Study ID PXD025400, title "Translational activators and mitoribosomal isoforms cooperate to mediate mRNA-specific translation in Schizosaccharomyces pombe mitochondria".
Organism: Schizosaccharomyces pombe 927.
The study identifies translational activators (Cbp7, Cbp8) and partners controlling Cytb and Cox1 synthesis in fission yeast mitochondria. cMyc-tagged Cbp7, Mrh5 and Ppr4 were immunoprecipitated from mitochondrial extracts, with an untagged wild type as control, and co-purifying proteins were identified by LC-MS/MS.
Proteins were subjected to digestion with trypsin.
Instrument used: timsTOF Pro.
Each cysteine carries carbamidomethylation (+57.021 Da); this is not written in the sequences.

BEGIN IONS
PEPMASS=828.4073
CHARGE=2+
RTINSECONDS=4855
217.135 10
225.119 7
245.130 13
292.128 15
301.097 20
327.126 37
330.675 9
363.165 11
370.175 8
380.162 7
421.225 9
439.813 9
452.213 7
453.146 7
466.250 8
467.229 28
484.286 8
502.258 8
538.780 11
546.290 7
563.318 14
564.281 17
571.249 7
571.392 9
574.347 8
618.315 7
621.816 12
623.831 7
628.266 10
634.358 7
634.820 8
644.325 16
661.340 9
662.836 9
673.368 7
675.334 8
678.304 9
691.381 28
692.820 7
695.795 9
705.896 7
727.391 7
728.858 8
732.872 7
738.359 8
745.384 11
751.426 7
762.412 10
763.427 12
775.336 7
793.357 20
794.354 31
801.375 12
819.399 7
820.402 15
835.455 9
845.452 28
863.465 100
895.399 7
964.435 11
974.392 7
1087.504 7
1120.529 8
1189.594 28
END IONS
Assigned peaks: 363.17 (internal YQA); 370.18 (y3); 467.23 (y4); 546.29 (b5-NH3); 563.32 (b5); 571.25 (internal PDNPF); 634.82 (b12-H2O++); 673.37 (b6-H2O); 691.38 (b6); 745.38 (b7-NH3); 762.41 (b7); 775.34 (y7-H2O); 793.36 (y7); 819.40 (parent-H2O++); 845.45 (b8-H2O); 863.47 (b8); 1189.59 (b11)
Rank 1: KASIYQATPDNPFGF
Confidence in the match: strong, 90%
Modified residues: none
Chemical formula: C77H110N18O23
Calculated mass: 1654.7991 Da
Precursor mass error: +0.6 ppm
Matched intensity: 40%
Bonds covered: 6 of 14
Precursor neutral mass: 1654.800 Da